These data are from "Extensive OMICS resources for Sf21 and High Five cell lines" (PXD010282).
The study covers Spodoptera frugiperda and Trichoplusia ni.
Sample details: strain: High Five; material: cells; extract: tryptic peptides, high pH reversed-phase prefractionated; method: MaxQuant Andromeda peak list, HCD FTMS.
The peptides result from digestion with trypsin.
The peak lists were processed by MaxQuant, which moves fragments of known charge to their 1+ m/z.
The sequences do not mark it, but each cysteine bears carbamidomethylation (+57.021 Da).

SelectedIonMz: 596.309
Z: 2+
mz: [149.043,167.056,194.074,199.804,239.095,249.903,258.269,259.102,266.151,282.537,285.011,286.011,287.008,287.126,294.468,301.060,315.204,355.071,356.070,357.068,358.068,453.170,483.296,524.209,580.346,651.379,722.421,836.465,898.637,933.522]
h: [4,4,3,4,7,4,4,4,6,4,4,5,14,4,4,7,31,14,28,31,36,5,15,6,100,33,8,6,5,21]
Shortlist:
- GSGGPNAAPPAPAK (99%)
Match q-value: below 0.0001
Identified fragments: y6 = 580.346, y7 = 651.379, y3 = 315.204, y10 = 933.522, y5 = 483.296, y8 = 722.421, internal APP = 266.151, b7-NH3 = 524.209, y9 = 836.465, b6-NH3 = 453.170, b4 = 259.102